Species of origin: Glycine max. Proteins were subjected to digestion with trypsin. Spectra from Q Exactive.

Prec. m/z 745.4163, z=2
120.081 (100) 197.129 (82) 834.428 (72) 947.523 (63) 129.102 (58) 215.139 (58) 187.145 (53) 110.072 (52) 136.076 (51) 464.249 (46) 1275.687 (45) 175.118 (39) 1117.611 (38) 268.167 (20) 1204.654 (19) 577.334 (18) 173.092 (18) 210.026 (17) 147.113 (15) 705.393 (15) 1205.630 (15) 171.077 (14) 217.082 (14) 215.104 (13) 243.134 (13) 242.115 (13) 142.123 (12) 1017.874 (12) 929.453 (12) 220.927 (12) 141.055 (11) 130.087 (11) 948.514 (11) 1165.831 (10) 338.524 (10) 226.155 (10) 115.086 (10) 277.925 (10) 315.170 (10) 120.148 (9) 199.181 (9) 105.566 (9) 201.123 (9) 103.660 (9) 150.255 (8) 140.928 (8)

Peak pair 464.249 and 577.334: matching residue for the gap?
Peak-to-peak difference 113.085; matches leucine or isoleucine (L/I), residue mass 113.084.

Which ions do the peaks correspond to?
197.13 [b2-18]; 834.43 [y7]; 947.52 [y8]; 215.14 [b2]; 187.15 [a2]; 464.25 [y4]; 1275.69 [y12]; 175.12 [y1]; 1117.61 [y10]; 268.17 [b3-18]; 1204.65 [y11]; 577.33 [y5]; 173.09 [int. TA]; 705.39 [y6]; 243.13 [int. LE]; 201.12 [int. IS]

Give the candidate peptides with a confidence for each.
ITASGLLEQISTTR (prob. 0.99)

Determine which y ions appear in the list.
y1, y4, y5, y6, y7, y8, y10, y11 and y12.